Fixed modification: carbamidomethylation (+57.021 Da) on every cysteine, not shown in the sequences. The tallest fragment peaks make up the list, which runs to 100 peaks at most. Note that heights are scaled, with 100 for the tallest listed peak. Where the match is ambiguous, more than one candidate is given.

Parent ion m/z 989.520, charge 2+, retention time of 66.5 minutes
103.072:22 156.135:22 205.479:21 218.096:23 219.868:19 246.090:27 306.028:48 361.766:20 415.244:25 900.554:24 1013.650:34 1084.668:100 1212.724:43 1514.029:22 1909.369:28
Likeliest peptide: NMEDYLQALNISLAVRK
Reliability: good
Modifications: none
Formula: C86H144N24O27S
Theoretical neutral mass: 1977.0353 Da
Bond coverage: 5 of 16
Source protein: Retinol-binding protein 5 (RBP5, P82980)
Residues: 16-32
Precursor neutral mass: 1977.025 Da
Residues the ladder does not order: N1-M2, E3-L6, N10-K17
Peak labels:
1084.668  y10
1212.724  y11
1013.650  y9
246.090  b2
900.554  y8
218.096  a2

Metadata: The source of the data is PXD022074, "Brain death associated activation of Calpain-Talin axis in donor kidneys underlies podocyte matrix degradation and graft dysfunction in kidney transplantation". The sample was taken from Homo sapiens. Sample conditions: run type: fraction series; material: kidney cortex biopsy, pooled; fraction: gel slice 22. Peptides were generated by digestion with trypsin. Which instrument? Q Exactive HF.